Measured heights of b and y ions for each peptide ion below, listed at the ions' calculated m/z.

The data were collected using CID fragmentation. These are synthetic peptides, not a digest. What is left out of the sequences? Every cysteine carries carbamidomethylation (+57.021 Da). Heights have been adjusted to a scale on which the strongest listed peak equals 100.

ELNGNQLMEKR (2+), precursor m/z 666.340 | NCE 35
mz 303.214 y 47 assignment y2
mz 432.257 y 27 assignment y3
mz 488.256 y 13 assignment y8 2+
mz 528.241 y 7 assignment b5
mz 545.277 y 100 assignment y9 2+
mz 563.297 y 40 assignment y4
mz 601.819 y 60 assignment y10 2+
mz 676.381 y 27 assignment y5
mz 804.440 y 20 assignment y6
mz 918.483 y 13 assignment y7
mz 975.504 y 27 assignment y8
mz 1029.467 y 13 assignment b9
mz 1089.547 y 20 assignment y9

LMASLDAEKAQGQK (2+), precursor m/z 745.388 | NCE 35
mz 332.193 y 38 assignment y3
mz 403.201 y 23 assignment b4
mz 460.251 y 15 assignment y4
mz 516.285 y 23 assignment b5
mz 531.289 y 38 assignment y5
mz 579.795 y 15 assignment b11 2+
mz 631.312 y 15 assignment b6
mz 659.383 y 46 assignment y6
mz 672.335 y 15 assignment b13 2+
mz 702.349 y 15 assignment b7
mz 788.426 y 23 assignment y7
mz 831.392 y 23 assignment b8
mz 859.463 y 77 assignment y8
mz 974.490 y 100 assignment y9
mz 1030.524 y 15 assignment b10
mz 1087.574 y 31 assignment y10
mz 1158.582 y 62 assignment b11
mz 1343.662 y 15 assignment b13

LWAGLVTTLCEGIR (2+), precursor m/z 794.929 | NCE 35
mz 288.203 y 5 assignment y2
mz 300.171 y 9 assignment b2
mz 345.224 y 9 assignment y3
mz 371.208 y 6 assignment b3
mz 428.229 y 6 assignment b4
mz 474.267 y 10 assignment y4
mz 475.242 y 1 assignment y8 2+
mz 524.776 y 3 assignment y9 2+
mz 541.313 y 25 assignment b5
mz 581.318 y 2 assignment y10 2+
mz 609.829 y 3 assignment y11 2+
mz 634.298 y 44 assignment y5
mz 640.382 y 48 assignment b6
mz 645.348 y 35 assignment y12 2+
mz 738.387 y 17 assignment y13 2+
mz 741.429 y 14 assignment b7
mz 747.382 y 31 assignment y6
mz 842.477 y 10 assignment b8
mz 848.429 y 32 assignment y7
mz 949.477 y 100 assignment y8
mz 955.561 y 16 assignment b9
mz 1048.546 y 68 assignment y9
mz 1115.592 y 5 assignment b10
mz 1161.630 y 7 assignment y10
mz 1218.651 y 26 assignment y11
mz 1244.634 y 6 assignment b11
mz 1289.688 y 31 assignment y12
mz 1301.656 y 5 assignment b12
mz 1414.740 y 10 assignment b13

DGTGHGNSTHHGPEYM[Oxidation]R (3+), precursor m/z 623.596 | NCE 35
mz 331.125 y 4 assignment b4
mz 356.160 y 4 assignment y5 2+
mz 384.671 y 9 assignment y6 2+
mz 453.200 y 80 assignment y7 2+
mz 468.184 y 16 assignment b5
mz 482.697 y 7 assignment b10 2+
mz 485.218 y 14 assignment y3
mz 521.730 y 12 assignment y8 2+
mz 525.205 y 2 assignment b6
mz 551.226 y 73 assignment b11 2+
mz 572.254 y 4 assignment y9 2+
mz 579.737 y 57 assignment b12 2+
mz 614.260 y 21 assignment y4
mz 615.770 y 12 assignment y10 2+
mz 639.248 y 5 assignment b7
mz 672.791 y 7 assignment y11 2+
mz 692.785 y 16 assignment b14 2+
mz 701.302 y 62 assignment y12 2+
mz 711.313 y 32 assignment y5
mz 726.280 y 2 assignment b8
mz 768.334 y 100 assignment y6
mz 769.831 y 23 assignment y13 2+
mz 798.342 y 20 assignment y14 2+
mz 827.328 y 5 assignment b9
mz 848.866 y 7 assignment y15 2+
mz 905.393 y 14 assignment y7
mz 964.387 y 38 assignment b10

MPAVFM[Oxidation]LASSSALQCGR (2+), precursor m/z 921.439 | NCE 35
mz 300.138 y 8 assignment b3
mz 392.171 y 35 assignment y3
mz 399.206 y 15 assignment b4
mz 518.746 y 2 assignment y10 2+
mz 520.230 y 52 assignment y4
mz 546.274 y 11 assignment b5
mz 575.288 y 3 assignment y11 2+
mz 633.314 y 38 assignment y5
mz 648.805 y 3 assignment y12 2+
mz 693.310 y 16 assignment b6
mz 704.351 y 33 assignment y6
mz 722.340 y 9 assignment y13 2+
mz 771.874 y 4 assignment y14 2+
mz 791.383 y 59 assignment y7
mz 806.394 y 36 assignment b7
mz 807.392 y 19 assignment y15 2+
mz 855.919 y 12 assignment y16 2+
mz 877.431 y 45 assignment b8
mz 878.415 y 74 assignment y8
mz 964.463 y 12 assignment b9
mz 965.447 y 100 assignment y9
mz 1036.484 y 76 assignment y10
mz 1051.495 y 10 assignment b10
mz 1138.527 y 5 assignment b11
mz 1149.568 y 35 assignment y11
mz 1209.564 y 15 assignment b12
mz 1296.604 y 25 assignment y12
mz 1322.648 y 19 assignment b13
mz 1443.672 y 44 assignment y13
mz 1450.707 y 18 assignment b14
mz 1542.740 y 8 assignment y14
mz 1610.738 y 2 assignment b15
mz 1613.777 y 5 assignment y15
mz 1667.759 y 7 assignment b16

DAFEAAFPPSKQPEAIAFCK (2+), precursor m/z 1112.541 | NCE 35
mz 454.212 y 4 assignment y3
mz 463.182 y 1 assignment b4
mz 525.249 y 7 assignment y4
mz 534.219 y 3 assignment b5
mz 605.257 y 9 assignment b6
mz 638.333 y 3 assignment y5
mz 688.356 y 2 assignment y12 2+
mz 709.370 y 4 assignment y6
mz 736.882 y 25 assignment y13 2+
mz 752.325 y 6 assignment b7
mz 793.878 y 2 assignment b15 2+
mz 810.416 y 7 assignment y14 2+
mz 845.935 y 3 assignment y15 2+
mz 850.420 y 1 assignment b16 2+
mz 881.453 y 8 assignment y16 2+
mz 885.938 y 3 assignment b17 2+
mz 935.466 y 15 assignment y8
mz 946.430 y 3 assignment b9
mz 1019.509 y 10 assignment y18 2+
mz 1039.488 y 1 assignment b19 2+
mz 1055.027 y 9 assignment y19 2+
mz 1063.524 y 4 assignment y9
mz 1191.619 y 2 assignment y10
mz 1278.651 y 4 assignment y11
mz 1289.616 y 7 assignment b12
mz 1375.704 y 10 assignment y12
mz 1472.757 y 100 assignment y13
mz 1515.711 y 3 assignment b14
mz 1586.749 y 2 assignment b15
mz 1619.825 y 8 assignment y14
mz 1690.862 y 3 assignment y15
mz 1699.833 y 4 assignment b16
mz 1770.870 y 3 assignment b17
mz 1917.938 y 2 assignment b18

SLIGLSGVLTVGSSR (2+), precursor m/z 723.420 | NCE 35
mz 262.151 y 7 assignment y2
mz 314.207 y 5 assignment b3
mz 349.183 y 42 assignment y3
mz 371.229 y 12 assignment b4
mz 406.204 y 85 assignment y4
mz 438.251 y 4 assignment y9 2+
mz 484.313 y 25 assignment b5
mz 505.273 y 44 assignment y5
mz 538.309 y 2 assignment y11 2+
mz 566.820 y 3 assignment y12 2+
mz 571.345 y 19 assignment b6
mz 606.321 y 84 assignment y6
mz 623.362 y 57 assignment y13 2+
mz 628.366 y 10 assignment b7
mz 679.904 y 2 assignment y14 2+
mz 719.405 y 20 assignment y7
mz 727.435 y 7 assignment b8
mz 818.473 y 22 assignment y8
mz 840.519 y 47 assignment b9
mz 875.495 y 75 assignment y9
mz 941.567 y 24 assignment b10
mz 962.527 y 100 assignment y10
mz 1040.635 y 21 assignment b11
mz 1075.611 y 8 assignment y11
mz 1097.656 y 43 assignment b12
mz 1132.632 y 36 assignment y12
mz 1184.688 y 9 assignment b13
mz 1245.716 y 4 assignment y13
mz 1271.721 y 1 assignment b14

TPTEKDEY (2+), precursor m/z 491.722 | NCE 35
mz 182.081 y 14 assignment y1
mz 199.108 y 20 assignment b2
mz 300.155 y 2 assignment b3
mz 336.664 y 4 assignment b6 2+
mz 392.672 y 27 assignment y6 2+
mz 401.185 y 13 assignment b7 2+
mz 426.151 y 6 assignment y3
mz 429.198 y 6 assignment b4
mz 441.198 y 100 assignment y7 2+
mz 554.246 y 11 assignment y4
mz 557.293 y 4 assignment b5
mz 672.320 y 8 assignment b6
mz 683.288 y 14 assignment y5
mz 784.336 y 49 assignment y6
mz 801.362 y 28 assignment b7
mz 881.389 y 6 assignment y7

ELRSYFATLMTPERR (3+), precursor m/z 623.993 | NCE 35
mz 279.161 y 18 assignment y4 2+
mz 329.685 y 12 assignment y5 2+
mz 331.220 y 12 assignment y2
mz 395.205 y 12 assignment y6 2+
mz 399.235 y 12 assignment b3
mz 434.222 y 6 assignment b7 2+
mz 451.747 y 12 assignment y7 2+
mz 484.745 y 12 assignment b8 2+
mz 502.271 y 18 assignment y8 2+
mz 537.790 y 47 assignment y9 2+
mz 541.287 y 24 assignment b9 2+
mz 557.315 y 59 assignment y4
mz 606.808 y 24 assignment b10 2+
mz 611.324 y 18 assignment y10 2+
mz 657.332 y 6 assignment b11 2+
mz 658.363 y 35 assignment y5
mz 692.856 y 18 assignment y11 2+
mz 736.372 y 100 assignment y12 2+
mz 789.404 y 18 assignment y6
mz 796.399 y 12 assignment b6
mz 848.430 y 94 assignment b14 2+
mz 867.436 y 24 assignment b7
mz 968.484 y 35 assignment b8
mz 1003.535 y 29 assignment y8
mz 1074.572 y 18 assignment y9
mz 1081.568 y 29 assignment b9
mz 1212.608 y 6 assignment b10
mz 1410.709 y 12 assignment b12
mz 1539.751 y 53 assignment b13

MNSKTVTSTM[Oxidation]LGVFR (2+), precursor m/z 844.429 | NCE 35
mz 246.091 y 4 assignment b2
mz 322.187 y 10 assignment y2
mz 333.123 y 6 assignment b3
mz 421.256 y 6 assignment y3
mz 461.218 y 6 assignment b4
mz 463.742 y 2 assignment y8 2+
mz 475.734 y 4 assignment b9 2+
mz 478.277 y 16 assignment y4
mz 514.266 y 6 assignment y9 2+
mz 562.265 y 24 assignment b5
mz 563.800 y 12 assignment y10 2+
mz 591.361 y 18 assignment y5
mz 605.794 y 4 assignment b11 2+
mz 614.324 y 4 assignment y11 2+
mz 634.305 y 6 assignment b12 2+
mz 661.334 y 27 assignment b6
mz 678.371 y 20 assignment y12 2+
mz 683.839 y 4 assignment b13 2+
mz 721.887 y 47 assignment y13 2+
mz 738.397 y 10 assignment y6
mz 757.373 y 2 assignment b14 2+
mz 762.381 y 18 assignment b7
mz 778.909 y 12 assignment y14 2+
mz 839.444 y 6 assignment y7
mz 926.476 y 43 assignment y8
mz 950.461 y 4 assignment b9
mz 1027.524 y 100 assignment y9
mz 1097.497 y 6 assignment b10
mz 1126.593 y 53 assignment y10
mz 1210.581 y 10 assignment b11
mz 1227.640 y 78 assignment y11
mz 1267.602 y 6 assignment b12
mz 1366.671 y 8 assignment b13
mz 1442.767 y 4 assignment y13
mz 1513.739 y 4 assignment b14

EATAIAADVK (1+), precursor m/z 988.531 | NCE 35
mz 361.208 y 12 assignment y3
mz 373.172 y 15 assignment b4
mz 432.245 y 34 assignment y4
mz 486.256 y 43 assignment b5
mz 503.282 y 70 assignment y5
mz 557.293 y 41 assignment b6
mz 616.366 y 42 assignment y6
mz 628.330 y 35 assignment b7
mz 687.404 y 25 assignment y7
mz 743.357 y 100 assignment b8
mz 788.451 y 36 assignment y8
mz 842.425 y 84 assignment b9
mz 859.488 y 17 assignment y9

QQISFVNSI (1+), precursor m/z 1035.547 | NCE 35
mz 333.177 y 2 assignment y3
mz 370.208 y 7 assignment b3
mz 432.245 y 2 assignment y4
mz 457.241 y 3 assignment b4
mz 579.314 y 16 assignment y5
mz 604.309 y 8 assignment b5
mz 666.346 y 29 assignment y6
mz 703.377 y 47 assignment b6
mz 779.430 y 25 assignment y7
mz 817.420 y 36 assignment b7
mz 904.452 y 100 assignment b8
mz 907.488 y 8 assignment y8